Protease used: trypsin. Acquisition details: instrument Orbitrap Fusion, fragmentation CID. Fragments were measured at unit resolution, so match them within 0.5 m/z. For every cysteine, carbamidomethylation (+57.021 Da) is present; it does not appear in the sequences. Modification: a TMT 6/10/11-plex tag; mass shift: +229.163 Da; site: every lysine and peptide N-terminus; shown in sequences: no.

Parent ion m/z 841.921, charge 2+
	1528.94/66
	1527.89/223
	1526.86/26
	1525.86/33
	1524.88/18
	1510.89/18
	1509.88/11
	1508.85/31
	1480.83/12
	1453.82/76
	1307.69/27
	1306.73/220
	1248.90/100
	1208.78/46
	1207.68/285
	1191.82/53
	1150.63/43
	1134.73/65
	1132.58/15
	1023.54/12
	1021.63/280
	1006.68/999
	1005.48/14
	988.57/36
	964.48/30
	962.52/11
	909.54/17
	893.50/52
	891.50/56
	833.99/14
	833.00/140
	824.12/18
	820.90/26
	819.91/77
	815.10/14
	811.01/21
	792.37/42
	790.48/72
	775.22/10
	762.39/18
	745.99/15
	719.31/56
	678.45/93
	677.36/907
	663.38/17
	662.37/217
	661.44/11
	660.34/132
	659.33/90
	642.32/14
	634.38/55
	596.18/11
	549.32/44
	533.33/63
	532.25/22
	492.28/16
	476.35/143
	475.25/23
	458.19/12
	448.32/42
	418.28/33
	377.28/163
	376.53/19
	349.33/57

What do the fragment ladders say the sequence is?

With a charge of 2+, the precursor at m/z 841.921 amounts to 1681.827 Da as a neutral molecule.

With water plus a proton (19.018) as the starting point, the y ladder from the C-terminus reads:
y? 492.28: +473.26 = a gap of unknown composition
y? 549.32: +57.04 = G
y? 677.36: +128.04 = Q
y? 792.37: +115.01 = D
y? 893.50: +101.13 = T
y? 964.48: +70.98 = A
y? 1021.63: +57.15 = G
y? 1150.63: +129.00 = E
y? 1207.68: +57.05 = G
y? 1306.73: +99.05 = V
Mass difference, last y ion to MH+: 376.10 = F with the terminal +229.16

We read the b series from the N-terminus, starting from a proton (1.007):
b1 377.28: +376.27 = F with the terminal +229.16
b2 476.35: +99.07 = V
b3 533.33: +56.98 = G
b4 662.37: +129.04 = E
b5 719.31: +56.94 = G
b6 790.48: +71.17 = A
b7 891.50: +101.02 = T
b8 1006.68: +115.18 = D
b9 1134.73: +128.05 = Q
b10 1191.82: +57.09 = G
b11 1248.90: +57.08 = G
b13 1508.85: +259.95 = a gap that could be E + M, or F + L/I, or L/I + M(+15.99), or P + Y
What remains between the final b ion and the whole peptide (MH+, less water)? 155.97 = R

From these steps alone: FVGEGATDQGG<259.95>R.

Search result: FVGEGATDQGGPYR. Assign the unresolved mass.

259.95: PY, 260.116 by calculation
Calculated mass 1681.826 Da; observed 1681.827 Da.

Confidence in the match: near certain
Explained peaks: 492.28 [y4] | 549.32 [y5] | 677.36 [y6] | 792.37 [y7] | 893.50 [y8] | 964.48 [y9] | 1021.63 [y10] | 1150.63 [y11] | 1207.68 [y12] | 1306.73 [y13] | 377.28 [b1] | 476.35 [b2] | 533.33 [b3] | 662.37 [b4] | 719.31 [b5] | 790.48 [b6] | 891.50 [b7] | 1006.68 [b8] | 1134.73 [b9] | 1191.82 [b10] | 1248.90 [b11] | 1508.85 [b13] | 418.28 [y3-NH3] | 475.25 [y4-NH3] | 532.25 [y5-NH3] | 659.33 [y6-H2O] | 660.34 [y6-NH3] | 988.57 [b8-H2O] | 349.33 [a1] | 448.32 [a2] | 634.38 [a4] | 833.00 [precursor-H2O(2+)] | 661.44 [y6-NH3+i] | 663.38 [b4+i] | 678.45 [y6+i] | 1208.78 [y12+i] | 1307.69 [y13+i] | 1509.88 [b13+i]